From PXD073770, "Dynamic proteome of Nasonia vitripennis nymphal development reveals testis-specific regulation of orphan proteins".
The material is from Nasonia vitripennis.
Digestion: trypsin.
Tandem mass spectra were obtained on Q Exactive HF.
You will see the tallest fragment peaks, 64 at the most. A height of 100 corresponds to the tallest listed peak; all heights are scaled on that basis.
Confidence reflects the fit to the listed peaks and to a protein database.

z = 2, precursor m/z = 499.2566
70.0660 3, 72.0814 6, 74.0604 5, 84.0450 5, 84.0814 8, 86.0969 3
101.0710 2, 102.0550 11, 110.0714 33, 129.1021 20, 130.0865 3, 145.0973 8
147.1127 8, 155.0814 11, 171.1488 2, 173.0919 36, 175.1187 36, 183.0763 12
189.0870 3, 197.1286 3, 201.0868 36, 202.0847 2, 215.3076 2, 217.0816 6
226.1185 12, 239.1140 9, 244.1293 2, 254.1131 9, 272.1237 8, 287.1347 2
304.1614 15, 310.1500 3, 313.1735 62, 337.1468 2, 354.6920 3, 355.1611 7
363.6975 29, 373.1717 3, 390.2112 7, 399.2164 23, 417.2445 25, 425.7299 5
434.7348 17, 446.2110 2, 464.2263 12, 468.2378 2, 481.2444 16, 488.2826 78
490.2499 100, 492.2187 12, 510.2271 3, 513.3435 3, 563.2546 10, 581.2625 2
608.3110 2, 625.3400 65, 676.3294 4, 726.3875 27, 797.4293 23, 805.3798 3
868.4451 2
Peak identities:
- 490.2499: precursor-H2O²⁺
- 488.2826: y_4
- 625.3400: y_5
- 313.1735: y_5²⁺
- 175.1187: y_1
- 173.0919: a_2
- 201.0868: b_2
- 110.0714: immonium H
- 363.6975: y_6²⁺
- 726.3875: y_6
- 417.2445: y_3
- 399.2164: y_7²⁺
- 797.4293: y_7
- 434.7348: y_8²⁺
- 304.1614: y_2
- 183.0763: b_2-H2O
- 492.2187: b_5-H2O
- 102.0550: a_1
- 563.2546: b_6-H2O
- 254.1131: b_3-H2O
- 239.1140: TH internal
- 272.1237: b_3
- 355.1611: b_4-H2O
- 390.2112: y_7-H2O²⁺
- 84.0450: immonium E-H2O
- 425.7299: y_8-H2O²⁺
- 74.0604: immonium T
- 310.1500: ATH internal
- 354.6920: y_6-H2O²⁺
- 373.1717: b_4
- 805.3798: b_8-H2O
- 510.2271: b_5
- 86.0969: immonium L/I
- 287.1347: y_2-NH3
- 244.1293: a_3
- 608.3110: y_5-NH3
- 581.2625: b_6
Sequences that fit:
* EAATHAIER [99%]
Modified residues: none; Molecular formula: C41H68N14O15; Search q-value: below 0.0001; Source protein: RRM domain-containing protein (A0A7M7T9T2); Protein positions: 254-262; Species: Nasonia vitripennis; Measured neutral mass: 996.499 Da; Residues whose order the peaks leave open: none